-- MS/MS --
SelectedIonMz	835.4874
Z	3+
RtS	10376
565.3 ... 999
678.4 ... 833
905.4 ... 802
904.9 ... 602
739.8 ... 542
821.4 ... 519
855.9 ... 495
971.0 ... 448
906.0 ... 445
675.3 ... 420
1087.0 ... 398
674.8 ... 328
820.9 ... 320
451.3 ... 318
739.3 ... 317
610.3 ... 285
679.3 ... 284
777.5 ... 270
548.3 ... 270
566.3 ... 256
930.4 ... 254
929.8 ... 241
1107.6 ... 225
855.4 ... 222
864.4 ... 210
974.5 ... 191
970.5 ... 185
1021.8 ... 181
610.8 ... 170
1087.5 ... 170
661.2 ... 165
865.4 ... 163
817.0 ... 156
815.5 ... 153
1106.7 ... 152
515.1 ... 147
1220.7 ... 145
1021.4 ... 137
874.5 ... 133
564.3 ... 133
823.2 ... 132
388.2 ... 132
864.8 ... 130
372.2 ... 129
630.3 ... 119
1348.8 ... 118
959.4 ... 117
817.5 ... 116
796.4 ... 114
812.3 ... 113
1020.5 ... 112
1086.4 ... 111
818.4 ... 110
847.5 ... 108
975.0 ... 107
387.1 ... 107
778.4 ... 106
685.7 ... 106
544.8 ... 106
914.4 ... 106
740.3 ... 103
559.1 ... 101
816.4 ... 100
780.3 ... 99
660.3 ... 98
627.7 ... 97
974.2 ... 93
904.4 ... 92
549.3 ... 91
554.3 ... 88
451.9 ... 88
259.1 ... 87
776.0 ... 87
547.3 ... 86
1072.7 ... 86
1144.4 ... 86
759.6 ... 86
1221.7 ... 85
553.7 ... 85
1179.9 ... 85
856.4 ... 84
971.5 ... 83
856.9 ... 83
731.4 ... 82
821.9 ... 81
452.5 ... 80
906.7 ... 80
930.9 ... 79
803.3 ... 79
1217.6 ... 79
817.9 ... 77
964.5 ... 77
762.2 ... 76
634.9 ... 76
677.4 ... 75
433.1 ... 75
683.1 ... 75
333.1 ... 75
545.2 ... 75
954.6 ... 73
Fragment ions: y1 +K[TMTpro] (451.3); y2 +N (565.3); y3 +L (678.4); b7 (1106.7); b8 2+ +L (610.3); b9 +E (1348.8); b9 2+ (675.3); b10 2+ +E (739.8); b11 2+ +Y (821.4); b13 2+ +SV (914.4); b14 2+ +L (971.0); y2-H2O (547.3); y2-NH3 (548.3); y5-NH3 (847.5); b5-H2O (874.5); b13-H2O 2+ (904.9); y4 or b4 (777.5); b12-H2O 2+ or y12-H2O 2+ (855.4); y2-NH3 13C (549.3); y2 13C (566.3); y3 13C (679.3)
Sequences that fit:
1. [TMTpro]-IVLFDTLLEEYSVLNK[TMTpro]	0.99
Formula: C105[13C]14H192N20[15N]4O33
Mass error: -1.2 ppm
Intensity explained: 38%
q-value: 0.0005
From protein: CAAX prenyl protease 1 homolog (ZMPSTE24, O75844)
Residues: 277-292
Taxon: Homo sapiens
Order not fixed by the main ion series: I1-L7, S12-V13

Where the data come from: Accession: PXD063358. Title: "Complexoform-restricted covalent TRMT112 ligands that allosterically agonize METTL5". Taxonomy: Homo sapiens. Conditions of this sample: strain: Ramos; material: cells; extract: streptavidin enrichment of probe-labelled proteins (protein-directed ABPP); method: TMT multiplex, MS3, Orbitrap; multiplexed conditions: DMSO or competitors FWG-1A, FWG-1B, FWG-2A, FWG-2B (50 µM, 3 h) followed by alkyne probes FWG-3A, FWG-3B, FWG-4A, FWG-4B (10 µM, 1 h); fraction: 09. Protease for the digest: trypsin. Ion dissociation was performed by CID. Low-resolution MS/MS; allow 0.5 m/z on fragment masses.